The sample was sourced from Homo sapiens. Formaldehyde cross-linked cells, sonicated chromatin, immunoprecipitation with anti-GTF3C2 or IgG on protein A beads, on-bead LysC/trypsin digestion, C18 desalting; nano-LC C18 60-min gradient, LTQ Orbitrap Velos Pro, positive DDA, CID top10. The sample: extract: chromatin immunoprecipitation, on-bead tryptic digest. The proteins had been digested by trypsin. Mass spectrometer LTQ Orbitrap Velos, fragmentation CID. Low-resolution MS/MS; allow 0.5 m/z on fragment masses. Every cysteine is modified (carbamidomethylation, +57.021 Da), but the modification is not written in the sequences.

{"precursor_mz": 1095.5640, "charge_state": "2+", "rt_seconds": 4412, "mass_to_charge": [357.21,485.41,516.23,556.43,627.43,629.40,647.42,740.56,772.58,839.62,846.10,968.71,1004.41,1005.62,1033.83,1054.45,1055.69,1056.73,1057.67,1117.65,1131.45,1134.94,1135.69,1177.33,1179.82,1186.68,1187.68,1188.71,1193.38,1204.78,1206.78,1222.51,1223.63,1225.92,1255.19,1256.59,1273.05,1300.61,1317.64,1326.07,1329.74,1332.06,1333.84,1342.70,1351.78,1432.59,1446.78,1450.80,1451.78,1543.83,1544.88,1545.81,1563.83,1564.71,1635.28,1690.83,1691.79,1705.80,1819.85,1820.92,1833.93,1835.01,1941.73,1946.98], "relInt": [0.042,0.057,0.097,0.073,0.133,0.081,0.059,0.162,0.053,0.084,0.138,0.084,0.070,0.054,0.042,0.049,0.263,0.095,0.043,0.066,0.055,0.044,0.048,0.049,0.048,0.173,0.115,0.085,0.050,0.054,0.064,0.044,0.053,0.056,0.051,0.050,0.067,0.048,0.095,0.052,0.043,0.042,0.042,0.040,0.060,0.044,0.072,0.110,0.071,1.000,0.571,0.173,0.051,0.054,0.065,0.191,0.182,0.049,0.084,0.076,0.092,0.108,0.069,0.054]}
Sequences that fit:
- ALSVEFPEMMSEVIAAQLPK	confident
Mods: none
Molecular formula: C98H160N22O30S2
Calculated mass: 2189.1112 Da
Matched intensity: 75%
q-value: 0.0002
Protein match: Progesterone receptor (PGR, P06401)
Protein's organism: Homo sapiens
Residues whose order the peaks leave open: A1-V4, P19-K20
What each peak is: 1543.83: y14+ | 1544.88: y14+ isotope | 1055.69: y10+ | 1690.83: y15+ | 1691.79: y15+ isotope | 1186.68: y11+ | 740.56: y7+ | 846.10: y15++ | 627.43: y6+ | 1187.68: y11+ isotope | 1450.80: b13+ | 1835.01: b17+ isotope | 1317.64: y12+ | 1056.73: y10+ isotope | 1833.93: b17+ | 968.71: y9+ | 839.62: y8+ | 1819.85: y16+ | 629.40: b6-H2O+ | 1820.92: y16+ isotope | 556.43: y5+ | 1446.78: y13+ | 1451.78: b13+ isotope | 1004.41: b9+ | 1117.65: b10-H2O+ | 1351.78: b12+ | 647.42: b6+ | 485.41: y4+ | 1564.71: b14+ isotope | 1946.98: b18+ | 772.58: y14++ | 1563.83: b14+ | 1705.80: b16+ | 1135.69: b10+ | 1432.59: b13-H2O+ | 1222.51: b11+ | 357.21: y3+